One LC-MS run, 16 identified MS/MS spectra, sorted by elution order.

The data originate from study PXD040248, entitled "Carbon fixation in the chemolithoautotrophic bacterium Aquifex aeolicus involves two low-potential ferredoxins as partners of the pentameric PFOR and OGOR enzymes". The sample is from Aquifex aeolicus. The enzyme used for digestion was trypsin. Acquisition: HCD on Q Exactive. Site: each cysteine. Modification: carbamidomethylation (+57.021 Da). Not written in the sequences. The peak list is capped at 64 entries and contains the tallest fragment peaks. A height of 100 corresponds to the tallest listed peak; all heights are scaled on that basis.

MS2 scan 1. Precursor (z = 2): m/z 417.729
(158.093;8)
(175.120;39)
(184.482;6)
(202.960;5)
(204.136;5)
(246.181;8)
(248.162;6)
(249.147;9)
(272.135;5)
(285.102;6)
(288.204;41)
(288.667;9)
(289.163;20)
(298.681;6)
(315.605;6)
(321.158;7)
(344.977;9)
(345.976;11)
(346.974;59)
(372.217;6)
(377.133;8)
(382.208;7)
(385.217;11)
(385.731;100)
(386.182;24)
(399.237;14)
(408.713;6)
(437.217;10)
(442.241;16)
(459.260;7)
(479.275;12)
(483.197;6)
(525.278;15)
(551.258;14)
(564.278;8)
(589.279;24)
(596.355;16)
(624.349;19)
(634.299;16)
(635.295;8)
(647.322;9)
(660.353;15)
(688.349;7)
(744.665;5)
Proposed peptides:
#1 RIDGM[Oxidation]VK, probability 90%
Fragment matches: {"y(2)": 246.181, "b(3)": 385.217, "b(4)": 442.241, "b(5)": 589.279, "b(6)": 688.349, "b(5)-CH4SO": 525.278, "b(6)-CH4SO": 624.349, "a(6)": 660.353, "parent-CH4SO^2": 385.731}

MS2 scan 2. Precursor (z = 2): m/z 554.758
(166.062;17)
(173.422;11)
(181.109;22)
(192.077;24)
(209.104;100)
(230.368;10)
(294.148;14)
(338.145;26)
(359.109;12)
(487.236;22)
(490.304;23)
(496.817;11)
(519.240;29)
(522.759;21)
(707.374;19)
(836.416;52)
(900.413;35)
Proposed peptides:
#1 AHESM[Oxidation]LNYK, probability 90%
Fragment matches: {"y(7)": 900.413, "y(8)^2": 519.240, "b(2)": 209.104, "b(3)": 338.145, "y(6)-CH4SO": 707.374, "y(7)-CH4SO": 836.416, "a(2)": 181.109, "parent-CH4SO^2": 522.759}

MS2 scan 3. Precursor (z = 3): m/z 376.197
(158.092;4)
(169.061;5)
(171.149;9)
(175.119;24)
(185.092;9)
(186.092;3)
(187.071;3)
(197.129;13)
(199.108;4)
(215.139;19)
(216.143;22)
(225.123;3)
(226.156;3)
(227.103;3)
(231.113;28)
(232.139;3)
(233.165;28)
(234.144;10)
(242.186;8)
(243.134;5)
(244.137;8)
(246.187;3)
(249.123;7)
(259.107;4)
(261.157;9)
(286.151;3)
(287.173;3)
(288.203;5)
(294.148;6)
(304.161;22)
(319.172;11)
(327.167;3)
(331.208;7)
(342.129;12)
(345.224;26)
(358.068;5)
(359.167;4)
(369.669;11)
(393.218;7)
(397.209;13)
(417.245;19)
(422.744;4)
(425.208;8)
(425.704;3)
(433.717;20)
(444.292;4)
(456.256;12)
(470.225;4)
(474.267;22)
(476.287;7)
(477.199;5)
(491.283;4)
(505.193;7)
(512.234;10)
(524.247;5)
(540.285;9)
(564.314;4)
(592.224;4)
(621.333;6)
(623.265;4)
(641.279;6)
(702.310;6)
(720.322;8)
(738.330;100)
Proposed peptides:
#1 FIKPEDYSK, probability 90%
Fragment matches: {"y(2)": 234.144, "y(3)": 397.209, "y(3)^2": 199.108, "y(4)": 512.234, "y(5)": 641.279, "y(6)": 738.330, "y(6)^2": 369.669, "y(7)^2": 433.717, "b(2)": 261.157, "y(5)-H2O": 623.265, "y(6)-H2O": 720.322, "y(7)-NH3^2": 425.208, "a(2)": 233.165, "PED internal": 342.129, "KPED internal": 470.225, "PEDY internal": 505.193, "PEDYS internal": 592.224}

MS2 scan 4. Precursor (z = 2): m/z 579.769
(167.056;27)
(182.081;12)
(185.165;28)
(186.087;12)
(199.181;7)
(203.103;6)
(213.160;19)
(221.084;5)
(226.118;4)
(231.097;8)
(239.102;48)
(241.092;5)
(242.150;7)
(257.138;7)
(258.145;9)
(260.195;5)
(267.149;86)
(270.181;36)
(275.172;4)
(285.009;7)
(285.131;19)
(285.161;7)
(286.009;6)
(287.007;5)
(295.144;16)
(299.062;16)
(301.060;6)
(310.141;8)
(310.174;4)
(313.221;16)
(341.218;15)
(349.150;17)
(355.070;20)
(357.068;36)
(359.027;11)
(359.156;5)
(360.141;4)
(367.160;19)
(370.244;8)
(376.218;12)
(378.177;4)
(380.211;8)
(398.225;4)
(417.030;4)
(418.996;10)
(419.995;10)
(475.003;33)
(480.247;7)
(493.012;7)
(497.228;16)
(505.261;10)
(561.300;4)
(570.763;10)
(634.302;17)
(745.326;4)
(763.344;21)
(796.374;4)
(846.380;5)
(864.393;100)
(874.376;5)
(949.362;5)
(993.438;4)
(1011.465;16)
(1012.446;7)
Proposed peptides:
#1 FFTEEETQK, probability 99%
Fragment matches: {"y(2)": 275.172, "y(3)": 376.218, "y(4)": 505.261, "y(5)": 634.302, "y(6)": 763.344, "y(7)": 864.393, "y(8)": 1011.465, "b(2)": 295.144, "y(2)-NH3": 258.145, "y(7)-H2O": 846.380, "y(8)-H2O^2": 497.228, "b(3)-H2O": 378.177, "a(2)": 267.149, "parent-H2O^2": 570.763, "ETQ internal": 359.156, "TEE internal": 360.141}

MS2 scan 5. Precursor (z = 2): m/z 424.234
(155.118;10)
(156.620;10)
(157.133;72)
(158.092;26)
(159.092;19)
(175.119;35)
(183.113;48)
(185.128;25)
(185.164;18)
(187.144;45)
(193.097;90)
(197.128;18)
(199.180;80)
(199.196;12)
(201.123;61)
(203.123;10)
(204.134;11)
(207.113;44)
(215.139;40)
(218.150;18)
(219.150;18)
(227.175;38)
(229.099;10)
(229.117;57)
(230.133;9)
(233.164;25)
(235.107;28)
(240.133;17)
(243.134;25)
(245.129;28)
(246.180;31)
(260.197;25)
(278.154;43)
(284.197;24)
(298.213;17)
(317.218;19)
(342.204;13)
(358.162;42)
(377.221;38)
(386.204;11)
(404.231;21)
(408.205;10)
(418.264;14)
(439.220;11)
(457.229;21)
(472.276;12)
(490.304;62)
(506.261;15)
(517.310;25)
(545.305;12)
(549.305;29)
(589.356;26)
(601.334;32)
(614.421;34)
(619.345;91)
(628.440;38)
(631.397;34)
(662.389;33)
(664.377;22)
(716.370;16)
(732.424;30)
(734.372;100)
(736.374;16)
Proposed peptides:
#1 LDLEVMK, probability 99%
Fragment matches: {"y(2)": 278.154, "y(3)": 377.221, "y(4)": 506.261, "y(5)": 619.345, "y(6)": 734.372, "b(2)": 229.117, "b(3)": 342.204, "y(5)-H2O": 601.334, "y(6)-H2O": 716.370, "a(2)": 201.123, "DLE internal": 358.162, "DLEV internal": 457.229}

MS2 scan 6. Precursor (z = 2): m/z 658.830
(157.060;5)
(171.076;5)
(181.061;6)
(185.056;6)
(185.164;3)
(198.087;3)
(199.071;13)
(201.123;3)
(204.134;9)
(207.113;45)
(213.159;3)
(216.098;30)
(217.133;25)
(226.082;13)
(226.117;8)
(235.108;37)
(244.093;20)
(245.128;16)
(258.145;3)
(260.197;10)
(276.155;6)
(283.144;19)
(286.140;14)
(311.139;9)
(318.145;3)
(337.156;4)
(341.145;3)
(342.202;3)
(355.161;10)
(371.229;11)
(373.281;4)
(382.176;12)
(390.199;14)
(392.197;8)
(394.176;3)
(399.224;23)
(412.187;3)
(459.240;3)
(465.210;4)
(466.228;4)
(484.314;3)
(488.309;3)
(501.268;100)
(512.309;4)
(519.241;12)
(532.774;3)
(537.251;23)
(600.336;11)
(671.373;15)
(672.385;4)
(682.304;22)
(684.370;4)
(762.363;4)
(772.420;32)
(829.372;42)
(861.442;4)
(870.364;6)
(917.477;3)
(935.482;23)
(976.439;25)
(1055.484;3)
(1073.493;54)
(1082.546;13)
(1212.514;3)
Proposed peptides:
#1 AYFYTAVPQEK, probability 99%
Fragment matches: {"y(2)": 276.155, "y(4)": 501.268, "y(5)": 600.336, "y(6)": 671.373, "y(7)": 772.420, "y(8)": 935.482, "y(9)": 1082.546, "b(2)": 235.108, "b(3)": 382.176, "y(2)-H2O": 258.145, "y(8)-H2O": 917.477, "y(8)-H2O^2": 459.240, "y(9)-H2O^2": 532.774, "a(2)": 207.113, "PQE internal": 355.161, "FYT-H2O internal": 394.176, "FYT internal": 412.187}
Likely co-fragmented peptide: NEPFFYEGEGK (2+), giving y(2) 204.134, b(2) 244.093, b(3) 341.145, y(4) 390.199, y(5) 519.241, y(6) 682.304, y(7) 829.372, y(8) 976.439, y(9) 1073.493

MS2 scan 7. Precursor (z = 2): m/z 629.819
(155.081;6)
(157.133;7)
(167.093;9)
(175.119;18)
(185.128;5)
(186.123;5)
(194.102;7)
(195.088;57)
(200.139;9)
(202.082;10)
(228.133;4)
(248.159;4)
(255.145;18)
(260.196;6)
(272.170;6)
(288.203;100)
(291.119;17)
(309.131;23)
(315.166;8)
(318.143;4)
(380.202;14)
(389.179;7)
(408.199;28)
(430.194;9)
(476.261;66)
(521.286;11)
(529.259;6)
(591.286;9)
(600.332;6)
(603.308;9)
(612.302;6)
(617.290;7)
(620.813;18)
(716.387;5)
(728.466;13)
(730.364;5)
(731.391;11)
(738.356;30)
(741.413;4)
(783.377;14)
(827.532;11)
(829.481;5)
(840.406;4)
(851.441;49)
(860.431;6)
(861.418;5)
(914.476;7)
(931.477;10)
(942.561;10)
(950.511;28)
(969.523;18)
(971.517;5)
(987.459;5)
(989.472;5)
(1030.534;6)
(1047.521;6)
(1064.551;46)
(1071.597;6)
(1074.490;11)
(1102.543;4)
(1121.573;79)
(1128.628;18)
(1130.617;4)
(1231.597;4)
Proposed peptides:
#1 HGNVIFDGFPR, probability 99%
Fragment matches: {"y(1)": 175.119, "y(2)": 272.170, "y(4)": 476.261, "y(5)": 591.286, "y(6)": 738.356, "y(7)": 851.441, "y(8)": 950.511, "y(9)": 1064.551, "y(10)": 1121.573, "b(2)": 195.088, "b(3)": 309.131, "b(4)": 408.199, "b(5)": 521.286, "b(7)": 783.377, "b(8)": 840.406, "b(9)": 987.459, "y(2)-NH3": 255.145, "y(9)-NH3": 1047.521, "b(3)-H2O": 291.119, "a(2)": 167.093, "a(4)": 380.202, "parent-H2O^2": 620.813}
Likely co-fragmented peptide: KGEDVVLLDIR (2+), giving b(2) 186.123, y(2) 288.203, b(3) 315.166, b(4) 430.194, b(5) 529.259, y(6) 728.466, b(7) 741.413, y(7) 827.532, y(8) 942.561, b(9) 969.523, y(9) 1071.597, y(10) 1128.628

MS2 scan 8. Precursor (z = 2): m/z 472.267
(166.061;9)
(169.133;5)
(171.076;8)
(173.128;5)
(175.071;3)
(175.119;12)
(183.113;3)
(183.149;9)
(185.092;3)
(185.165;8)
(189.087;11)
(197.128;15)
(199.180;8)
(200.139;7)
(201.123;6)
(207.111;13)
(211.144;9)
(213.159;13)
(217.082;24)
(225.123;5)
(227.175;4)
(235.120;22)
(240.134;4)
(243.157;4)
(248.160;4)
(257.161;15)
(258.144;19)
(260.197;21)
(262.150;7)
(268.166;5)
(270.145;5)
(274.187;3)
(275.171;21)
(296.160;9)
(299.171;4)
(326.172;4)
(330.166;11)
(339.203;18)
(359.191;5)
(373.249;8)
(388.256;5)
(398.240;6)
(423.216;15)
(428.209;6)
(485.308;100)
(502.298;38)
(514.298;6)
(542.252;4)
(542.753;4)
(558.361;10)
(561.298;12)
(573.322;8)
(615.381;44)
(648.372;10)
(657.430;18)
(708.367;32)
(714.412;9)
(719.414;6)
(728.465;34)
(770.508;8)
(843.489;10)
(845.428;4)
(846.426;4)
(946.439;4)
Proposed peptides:
#1 [Gln->pyro-Glu]-QLAYPIQK, probability 99%
Fragment matches: {"y(2)": 275.171, "y(3)": 388.256, "y(4)": 485.308, "y(4)^2": 243.157, "y(5)": 648.372, "y(6)": 719.414, "b(2)": 225.123, "b(3)": 296.160, "y(2)-H2O": 257.161, "y(2)-NH3": 258.144, "b(2)-H2O": 207.111, "a(2)": 197.128, "a(3)": 268.166, "PIQ internal": 339.203}
Likely co-fragmented peptide: TDLLEVVR (2+), giving y(1) 175.119, b(2) 217.082, y(2) 274.187, b(3) 330.166, y(4) 502.298, y(5) 615.381, y(6) 728.465, y(7) 843.489

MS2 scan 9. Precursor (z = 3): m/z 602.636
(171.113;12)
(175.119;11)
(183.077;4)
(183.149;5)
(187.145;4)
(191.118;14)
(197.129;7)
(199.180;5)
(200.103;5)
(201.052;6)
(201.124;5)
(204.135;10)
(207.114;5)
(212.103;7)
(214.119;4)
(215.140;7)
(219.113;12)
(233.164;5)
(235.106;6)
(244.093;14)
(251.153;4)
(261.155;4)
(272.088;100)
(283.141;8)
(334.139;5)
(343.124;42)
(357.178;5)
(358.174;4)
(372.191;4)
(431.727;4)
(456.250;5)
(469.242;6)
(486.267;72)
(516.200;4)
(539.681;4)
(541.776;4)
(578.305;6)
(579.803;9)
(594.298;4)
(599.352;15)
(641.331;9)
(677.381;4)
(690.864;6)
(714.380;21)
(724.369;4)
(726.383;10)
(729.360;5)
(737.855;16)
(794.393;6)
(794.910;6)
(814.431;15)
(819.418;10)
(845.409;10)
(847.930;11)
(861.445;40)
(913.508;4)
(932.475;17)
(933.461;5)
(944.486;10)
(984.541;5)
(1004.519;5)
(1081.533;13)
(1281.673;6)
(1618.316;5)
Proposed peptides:
#1 FAISNDSSAVHVANAFR, probability 90%
Fragment matches: {"y(1)": 175.119, "y(5)": 578.305, "y(6)": 677.381, "y(7)": 814.431, "y(8)": 913.508, "y(9)": 984.541, "y(11)^2": 579.803, "y(14)^2": 737.855, "y(15)^2": 794.393, "b(2)": 219.113, "a(2)": 191.118}
Likely co-fragmented peptide: LGADAVSIHVNIGAEGER (3+), giving b(2) 171.113, b(4) 357.178, y(8) 845.409, y(9) 944.486, y(10) 1081.533

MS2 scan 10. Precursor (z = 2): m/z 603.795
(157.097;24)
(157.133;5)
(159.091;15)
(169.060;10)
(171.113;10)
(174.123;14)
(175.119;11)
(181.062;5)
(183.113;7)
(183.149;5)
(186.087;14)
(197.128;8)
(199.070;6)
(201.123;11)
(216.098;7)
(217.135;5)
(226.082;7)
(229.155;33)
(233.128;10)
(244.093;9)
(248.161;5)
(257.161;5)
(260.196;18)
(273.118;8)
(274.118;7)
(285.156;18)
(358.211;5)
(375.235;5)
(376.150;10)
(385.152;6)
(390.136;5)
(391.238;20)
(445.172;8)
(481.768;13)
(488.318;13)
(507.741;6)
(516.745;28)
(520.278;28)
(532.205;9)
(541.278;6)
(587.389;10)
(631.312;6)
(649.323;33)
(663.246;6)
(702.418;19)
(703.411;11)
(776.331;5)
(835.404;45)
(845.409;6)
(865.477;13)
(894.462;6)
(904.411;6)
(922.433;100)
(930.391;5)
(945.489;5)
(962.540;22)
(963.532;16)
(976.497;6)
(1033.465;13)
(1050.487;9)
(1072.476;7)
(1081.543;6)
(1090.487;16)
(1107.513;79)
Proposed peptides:
#1 VGQSWEEMLK, probability 99%
Fragment matches: {"y(2)": 260.196, "y(3)": 391.238, "y(4)": 520.278, "y(5)": 649.323, "y(6)": 835.404, "y(7)": 922.433, "y(8)": 1050.487, "y(9)": 1107.513, "b(2)": 157.097, "b(3)": 285.156, "y(5)-H2O": 631.312, "y(8)-NH3": 1033.465, "y(8)-H2O^2": 516.745, "y(9)-NH3": 1090.487, "a(3)": 257.161, "GQ internal": 186.087, "QS internal": 216.098, "GQS internal": 273.118, "SW internal": 274.118, "EEM internal": 390.136, "WEE internal": 445.172, "SWEE internal": 532.205, "imm. W": 159.091}
Likely co-fragmented peptide: ENPYDVLISR (2+), giving y(1) 175.119, b(2) 244.093, y(3) 375.235, y(4) 488.318, y(5) 587.389, y(6) 702.418, y(7) 865.477

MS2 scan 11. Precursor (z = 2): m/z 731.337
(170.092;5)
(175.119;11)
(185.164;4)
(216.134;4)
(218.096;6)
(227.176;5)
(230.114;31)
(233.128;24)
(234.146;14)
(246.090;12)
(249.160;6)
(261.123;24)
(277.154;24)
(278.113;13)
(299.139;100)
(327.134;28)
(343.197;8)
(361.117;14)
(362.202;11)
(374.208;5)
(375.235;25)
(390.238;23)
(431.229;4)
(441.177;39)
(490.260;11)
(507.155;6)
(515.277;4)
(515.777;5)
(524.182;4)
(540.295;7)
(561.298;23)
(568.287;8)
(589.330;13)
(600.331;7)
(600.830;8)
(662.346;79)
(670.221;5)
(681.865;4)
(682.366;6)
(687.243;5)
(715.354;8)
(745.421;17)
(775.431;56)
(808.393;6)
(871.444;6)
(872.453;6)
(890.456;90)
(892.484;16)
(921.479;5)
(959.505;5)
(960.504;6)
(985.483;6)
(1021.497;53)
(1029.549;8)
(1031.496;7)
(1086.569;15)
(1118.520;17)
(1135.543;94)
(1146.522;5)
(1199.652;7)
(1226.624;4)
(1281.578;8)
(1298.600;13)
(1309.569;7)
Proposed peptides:
#1 YYNMDITADSLR, probability 99%
Fragment matches: {"y(1)": 175.119, "y(3)": 375.235, "y(4)": 490.260, "y(5)": 561.298, "y(6)": 662.346, "y(7)": 775.431, "y(8)": 890.456, "y(9)": 1021.497, "y(10)": 1135.543, "y(11)": 1298.600, "b(2)": 327.134, "b(3)": 441.177, "b(5)": 687.243, "y(8)-H2O": 872.453, "y(10)-NH3": 1118.520, "y(11)-NH3": 1281.578, "b(5)-NH3": 670.221, "a(2)": 299.139, "NM-CO internal": 218.096, "NM internal": 246.090, "YN internal": 278.113, "NMD internal": 361.117, "YNMD internal": 524.182}

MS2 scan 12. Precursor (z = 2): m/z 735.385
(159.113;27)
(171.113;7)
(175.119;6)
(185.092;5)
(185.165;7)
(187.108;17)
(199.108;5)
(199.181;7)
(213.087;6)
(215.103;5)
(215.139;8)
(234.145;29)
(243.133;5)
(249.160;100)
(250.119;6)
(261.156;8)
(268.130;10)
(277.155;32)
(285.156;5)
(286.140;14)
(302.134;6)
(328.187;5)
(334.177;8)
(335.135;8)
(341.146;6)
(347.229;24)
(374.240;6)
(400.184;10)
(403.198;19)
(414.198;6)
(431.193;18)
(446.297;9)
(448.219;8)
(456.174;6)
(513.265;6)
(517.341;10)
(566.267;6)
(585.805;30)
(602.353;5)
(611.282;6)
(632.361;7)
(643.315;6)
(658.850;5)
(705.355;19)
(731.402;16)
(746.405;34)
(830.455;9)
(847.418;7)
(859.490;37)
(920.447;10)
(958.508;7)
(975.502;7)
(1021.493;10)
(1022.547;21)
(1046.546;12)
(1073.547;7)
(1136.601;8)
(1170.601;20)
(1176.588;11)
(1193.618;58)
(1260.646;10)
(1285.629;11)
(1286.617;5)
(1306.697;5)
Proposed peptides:
#1 YLGNYLNDAVISK, probability 99%
Fragment matches: {"y(2)": 234.145, "y(3)": 347.229, "y(4)": 446.297, "y(6)": 632.361, "y(7)": 746.405, "y(8)": 859.490, "y(9)": 1022.547, "y(10)": 1136.601, "y(11)": 1193.618, "y(12)": 1306.697, "b(2)": 277.155, "b(3)": 334.177, "b(4)": 448.219, "b(5)": 611.282, "y(11)-NH3": 1176.588, "b(4)-NH3": 431.193, "a(2)": 249.160, "LG internal": 171.113, "LGN internal": 285.156, "DAV internal": 286.140, "GNY internal": 335.135, "NDAV internal": 400.184, "LNDA internal": 414.198}
Likely co-fragmented peptide: SVDPDQVEDILNK (2+), giving b(2) 187.108, y(2) 261.156, b(3) 302.134, y(3) 374.240, y(5) 602.353, y(9) 1073.547, y(10) 1170.601, y(11) 1285.629

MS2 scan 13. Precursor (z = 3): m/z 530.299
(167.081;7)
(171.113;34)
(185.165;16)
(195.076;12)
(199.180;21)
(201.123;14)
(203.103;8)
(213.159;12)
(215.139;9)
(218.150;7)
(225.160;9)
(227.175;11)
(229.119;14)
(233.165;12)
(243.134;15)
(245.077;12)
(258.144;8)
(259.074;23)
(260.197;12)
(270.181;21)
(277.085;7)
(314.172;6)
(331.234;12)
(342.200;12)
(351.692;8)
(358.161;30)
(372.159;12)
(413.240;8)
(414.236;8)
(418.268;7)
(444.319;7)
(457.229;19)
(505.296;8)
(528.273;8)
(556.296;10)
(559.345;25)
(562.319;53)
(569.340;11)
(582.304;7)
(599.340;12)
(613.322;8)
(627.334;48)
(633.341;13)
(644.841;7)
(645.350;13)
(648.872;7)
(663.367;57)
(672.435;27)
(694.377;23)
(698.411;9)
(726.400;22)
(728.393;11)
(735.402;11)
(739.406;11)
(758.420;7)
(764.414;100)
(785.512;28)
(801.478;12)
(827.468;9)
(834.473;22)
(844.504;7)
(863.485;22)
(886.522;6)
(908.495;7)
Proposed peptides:
#1 VAVLEDVVTTGSSALK, probability 99%
Fragment matches: {"y(2)": 260.197, "y(3)": 331.234, "y(4)": 418.268, "y(5)": 505.296, "y(6)": 562.319, "y(7)": 663.367, "y(8)": 764.414, "y(9)": 863.485, "b(2)": 171.113, "b(3)": 270.181, "b(6)": 627.334, "b(7)": 726.400, "y(4)-NH3^2": 201.123, "y(7)-H2O": 645.350, "a(6)": 599.340, "a(7)": 698.411, "VL-CO internal": 185.165, "TT internal": 203.103, "VL internal": 213.159, "LE-CO internal": 215.139, "LE internal": 243.134, "ED internal": 245.077, "DVV internal": 314.172, "VLE internal": 342.200, "LED internal": 358.161, "AVLE internal": 413.240, "VLED internal": 457.229}

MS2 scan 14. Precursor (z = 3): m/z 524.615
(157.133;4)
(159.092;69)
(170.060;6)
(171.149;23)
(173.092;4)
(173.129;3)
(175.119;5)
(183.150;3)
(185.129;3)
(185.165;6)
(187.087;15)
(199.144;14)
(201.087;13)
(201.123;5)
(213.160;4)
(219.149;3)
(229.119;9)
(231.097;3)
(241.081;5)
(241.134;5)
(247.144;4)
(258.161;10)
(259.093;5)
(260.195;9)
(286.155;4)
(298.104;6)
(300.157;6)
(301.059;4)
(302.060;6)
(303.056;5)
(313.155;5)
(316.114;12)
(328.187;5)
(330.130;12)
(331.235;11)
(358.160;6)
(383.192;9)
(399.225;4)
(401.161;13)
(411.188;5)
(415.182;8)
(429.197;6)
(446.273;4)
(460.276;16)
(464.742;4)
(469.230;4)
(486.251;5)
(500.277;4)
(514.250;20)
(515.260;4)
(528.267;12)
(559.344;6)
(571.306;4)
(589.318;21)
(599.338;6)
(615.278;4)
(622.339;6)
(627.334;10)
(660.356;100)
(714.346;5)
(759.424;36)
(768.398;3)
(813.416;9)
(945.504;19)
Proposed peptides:
#1 VVEEGIWVAEEALK, probability 99%
Fragment matches: {"y(2)": 260.195, "y(3)": 331.235, "y(4)": 460.276, "y(5)": 589.318, "y(6)": 660.356, "y(7)": 759.424, "y(8)": 945.504, "b(2)": 199.144, "b(3)": 328.187, "b(5)": 514.250, "b(6)": 627.334, "b(7)": 813.416, "y(5)-H2O": 571.306, "y(5)-H2O^2": 286.155, "y(8)-NH3^2": 464.742, "a(2)": 171.149, "a(6)": 599.338, "AL-CO internal": 157.133, "AE-CO internal": 173.092, "AL internal": 185.129, "AE internal": 201.087, "VE-CO internal": 201.123, "VE internal": 229.119, "EE-CO internal": 231.097, "EE-H2O internal": 241.081, "EE internal": 259.093, "EEG-H2O internal": 298.104, "EGI internal": 300.157, "EEG internal": 316.114, "AEE internal": 330.130, "VEE internal": 358.160, "VEEG internal": 415.182, "EEGI internal": 429.197, "imm. W": 159.092}

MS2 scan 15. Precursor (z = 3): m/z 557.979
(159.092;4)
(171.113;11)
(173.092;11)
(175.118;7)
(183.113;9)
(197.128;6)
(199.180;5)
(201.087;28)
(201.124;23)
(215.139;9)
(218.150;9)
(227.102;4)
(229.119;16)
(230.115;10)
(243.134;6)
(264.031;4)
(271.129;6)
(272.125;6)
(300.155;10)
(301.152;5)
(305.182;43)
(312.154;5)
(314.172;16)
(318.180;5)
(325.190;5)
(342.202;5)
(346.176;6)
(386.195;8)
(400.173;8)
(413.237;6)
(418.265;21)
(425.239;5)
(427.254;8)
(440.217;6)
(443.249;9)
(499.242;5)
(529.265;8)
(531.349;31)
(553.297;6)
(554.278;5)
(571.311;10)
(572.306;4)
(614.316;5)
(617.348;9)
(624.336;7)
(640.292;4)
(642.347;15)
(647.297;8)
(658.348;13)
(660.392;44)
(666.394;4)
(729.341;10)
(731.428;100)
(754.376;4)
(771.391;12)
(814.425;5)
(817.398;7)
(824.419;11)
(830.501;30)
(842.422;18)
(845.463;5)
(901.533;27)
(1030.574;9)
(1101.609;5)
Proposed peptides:
#1 LDLTQAEAVAELISAK, probability 99%
Fragment matches: {"y(2)": 218.150, "y(3)": 305.182, "y(4)": 418.265, "y(5)": 531.349, "y(6)": 660.392, "y(7)": 731.428, "y(8)": 830.501, "y(9)": 901.533, "y(10)": 1030.574, "y(11)": 1101.609, "b(2)": 229.119, "b(3)": 342.202, "b(4)": 443.249, "b(5)": 571.311, "b(6)": 642.347, "b(7)": 771.391, "b(8)": 842.422, "b(4)-H2O": 425.239, "b(5)-H2O": 553.297, "b(5)-NH3": 554.278, "b(6)-H2O": 624.336, "b(8)-H2O": 824.419, "a(2)": 201.124, "a(8)": 814.425, "AV internal": 171.113, "AE-CO internal": 173.092, "LT-H2O internal": 197.128, "AE internal": 201.087, "LT internal": 215.139, "TQ internal": 230.115, "EL internal": 243.134, "AEA internal": 272.125, "EAV internal": 300.155, "TQA internal": 301.152, "AEL internal": 314.172, "VAEL internal": 413.237, "AELI internal": 427.254}

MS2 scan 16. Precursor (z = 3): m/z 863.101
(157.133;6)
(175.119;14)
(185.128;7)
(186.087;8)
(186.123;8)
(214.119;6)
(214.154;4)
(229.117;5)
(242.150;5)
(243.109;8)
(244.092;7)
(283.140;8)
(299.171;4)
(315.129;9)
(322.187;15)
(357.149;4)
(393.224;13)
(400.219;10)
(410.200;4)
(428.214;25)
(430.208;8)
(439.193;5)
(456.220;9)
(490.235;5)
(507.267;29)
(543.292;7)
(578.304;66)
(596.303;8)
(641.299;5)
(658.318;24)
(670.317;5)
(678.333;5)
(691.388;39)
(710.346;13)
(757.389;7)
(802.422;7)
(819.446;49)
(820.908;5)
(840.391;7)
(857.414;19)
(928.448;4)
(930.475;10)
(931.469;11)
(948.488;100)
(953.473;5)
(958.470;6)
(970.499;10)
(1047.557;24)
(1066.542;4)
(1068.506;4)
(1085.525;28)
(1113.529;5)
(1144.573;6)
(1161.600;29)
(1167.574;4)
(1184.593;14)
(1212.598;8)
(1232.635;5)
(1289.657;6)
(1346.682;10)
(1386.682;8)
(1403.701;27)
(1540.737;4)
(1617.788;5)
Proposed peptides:
#1 LAGGEPANFLDVGGGANVEQIANAFR, probability 99%
Fragment matches: {"y(1)": 175.119, "y(2)": 322.187, "y(3)": 393.224, "y(4)": 507.267, "y(5)": 578.304, "y(6)": 691.388, "y(7)": 819.446, "y(8)": 948.488, "y(9)": 1047.557, "y(10)": 1161.600, "y(11)": 1232.635, "y(12)": 1289.657, "y(13)": 1346.682, "y(14)": 1403.701, "y(16)": 1617.788, "b(2)": 185.128, "b(3)": 242.150, "b(4)": 299.171, "b(5)": 428.214, "b(7)": 596.303, "b(8)": 710.346, "b(9)": 857.414, "b(10)": 970.499, "b(11)": 1085.525, "b(12)": 1184.593, "b(17)": 1540.737, "y(7)-NH3": 802.422, "y(8)-H2O": 930.475, "y(8)-NH3": 931.469, "y(10)-NH3": 1144.573, "y(14)-NH3": 1386.682, "b(5)-H2O": 410.200, "b(9)-NH3": 840.391, "b(10)-NH3": 953.473, "b(11)-NH3": 1068.506, "b(12)-NH3": 1167.574, "a(2)": 157.133, "a(3)": 214.154, "a(5)": 400.219, "AN internal": 186.087, "NV-CO internal": 186.123, "NV internal": 214.119, "LD internal": 229.117, "GAN internal": 243.109, "GGE internal": 244.092, "PAN internal": 283.140, "AGGE internal": 315.129, "PANF internal": 430.208, "PANFL internal": 543.292, "PANFLD internal": 658.318}